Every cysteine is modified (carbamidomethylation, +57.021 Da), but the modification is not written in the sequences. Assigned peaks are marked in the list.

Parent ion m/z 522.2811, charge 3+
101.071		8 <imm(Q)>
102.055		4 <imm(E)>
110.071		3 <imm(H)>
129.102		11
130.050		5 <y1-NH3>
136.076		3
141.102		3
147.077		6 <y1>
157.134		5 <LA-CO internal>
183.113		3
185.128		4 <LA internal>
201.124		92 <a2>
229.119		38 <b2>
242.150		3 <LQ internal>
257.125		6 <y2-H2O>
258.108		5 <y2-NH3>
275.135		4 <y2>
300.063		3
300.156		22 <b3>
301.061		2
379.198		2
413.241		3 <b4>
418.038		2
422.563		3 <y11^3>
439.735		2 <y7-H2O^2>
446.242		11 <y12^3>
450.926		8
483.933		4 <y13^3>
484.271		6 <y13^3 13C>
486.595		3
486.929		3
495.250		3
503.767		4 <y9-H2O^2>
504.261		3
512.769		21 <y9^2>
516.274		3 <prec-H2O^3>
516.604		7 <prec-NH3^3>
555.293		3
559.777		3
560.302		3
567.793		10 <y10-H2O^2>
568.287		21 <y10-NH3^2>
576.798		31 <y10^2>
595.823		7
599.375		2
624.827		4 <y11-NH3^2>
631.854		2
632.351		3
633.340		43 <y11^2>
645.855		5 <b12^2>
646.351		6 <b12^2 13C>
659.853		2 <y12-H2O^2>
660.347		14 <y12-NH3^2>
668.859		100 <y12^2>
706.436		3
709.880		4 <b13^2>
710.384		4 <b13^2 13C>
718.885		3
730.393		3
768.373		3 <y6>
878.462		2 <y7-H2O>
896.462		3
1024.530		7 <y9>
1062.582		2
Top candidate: DLALQGAKERAHQQ (99%)
Molecular formula: C65H109N23O22
Cleavages seen: 8 of 13
Precursor neutral mass: 1563.821 Da

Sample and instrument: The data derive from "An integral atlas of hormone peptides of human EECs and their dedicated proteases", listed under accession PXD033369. Sample source (organism): Homo sapiens. The sample: genotype: wild type. No enzymatic digestion preceded the measurement of these peptides. The data come from Orbitrap Exploris 480.